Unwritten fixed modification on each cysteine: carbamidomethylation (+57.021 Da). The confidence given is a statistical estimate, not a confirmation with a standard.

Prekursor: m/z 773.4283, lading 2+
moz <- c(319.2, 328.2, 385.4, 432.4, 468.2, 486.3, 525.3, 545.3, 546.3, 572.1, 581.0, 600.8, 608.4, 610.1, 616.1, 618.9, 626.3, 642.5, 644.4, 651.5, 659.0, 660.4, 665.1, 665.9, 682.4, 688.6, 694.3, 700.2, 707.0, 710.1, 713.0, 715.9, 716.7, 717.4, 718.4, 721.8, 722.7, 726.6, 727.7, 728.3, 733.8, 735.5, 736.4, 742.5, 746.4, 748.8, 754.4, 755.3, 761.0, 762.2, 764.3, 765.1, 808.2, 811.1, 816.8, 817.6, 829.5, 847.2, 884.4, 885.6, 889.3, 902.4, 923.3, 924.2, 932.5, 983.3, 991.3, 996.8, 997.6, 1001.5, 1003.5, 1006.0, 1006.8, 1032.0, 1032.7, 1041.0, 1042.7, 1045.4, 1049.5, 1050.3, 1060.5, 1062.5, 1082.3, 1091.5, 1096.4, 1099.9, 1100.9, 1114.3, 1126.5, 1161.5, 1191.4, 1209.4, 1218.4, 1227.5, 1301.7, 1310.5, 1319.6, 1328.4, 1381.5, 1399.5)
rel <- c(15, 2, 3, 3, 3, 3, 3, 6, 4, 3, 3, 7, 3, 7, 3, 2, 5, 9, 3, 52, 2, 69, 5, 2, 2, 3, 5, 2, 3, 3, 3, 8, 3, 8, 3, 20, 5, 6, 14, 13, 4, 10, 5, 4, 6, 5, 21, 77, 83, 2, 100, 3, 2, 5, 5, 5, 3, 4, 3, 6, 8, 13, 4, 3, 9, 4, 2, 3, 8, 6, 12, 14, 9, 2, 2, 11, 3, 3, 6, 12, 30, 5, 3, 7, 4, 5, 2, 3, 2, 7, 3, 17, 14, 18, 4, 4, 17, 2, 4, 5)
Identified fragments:
319.2,y3+
545.3,y5+
717.4,y7+
902.4,y9+
1003.5,y10+
1060.5,y11+
1161.5,y12+
1319.6,y14+
328.2,b3+
486.3,b5+
644.4,b7+
829.5,b9+
1001.5,b11+
1227.5,b13+
884.4,y9-H2O+
1301.7,y14-H2O+
651.5,y14-H2O++
468.2,b5-H2O+
525.3,b6-H2O+
626.3,b7-H2O+
754.4,b8-H2O+
755.3,b8-NH3+
983.3,b11-H2O+
660.4,y6+ or y14++
764.3,prec-H2O++
718.4,y7+ iso1
Interpretation: IITGTGTQGGDLITAK (prob. 0.99)
Modifications: none | Elemental formula: C66H116N18O24 | Calculated mass: 1544.8410 Da | Bonds covered: 9 of 15 | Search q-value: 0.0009 | Neutral mass: 1544.842 Da | Order taken from the database: Q8-G9, G10-D11, T14-K16

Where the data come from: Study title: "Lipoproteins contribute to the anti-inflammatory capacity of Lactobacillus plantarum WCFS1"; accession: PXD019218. The origin of the sample is Lactiplantibacillus plantarum WCFS1. Culture supernatant proteins TCA-precipitated, SDS-PAGE, five gel slices per sample, in-gel trypsin digestion, C18 cleanup, nanoLC (EASY-nLC) on LTQ Orbitrap XL, label-free quantitation. Sample conditions: strain: WCFS1; material: culture supernatant proteins; medium: chemically defined medium; extract: TCA precipitation, SDS-PAGE gel slices; genotype: lgt deletion mutant; fraction: gel slice 5. Proteolysis was carried out with trypsin. Precursor fragmentation: CID. Fragment m/z values are accurate only to about 0.5.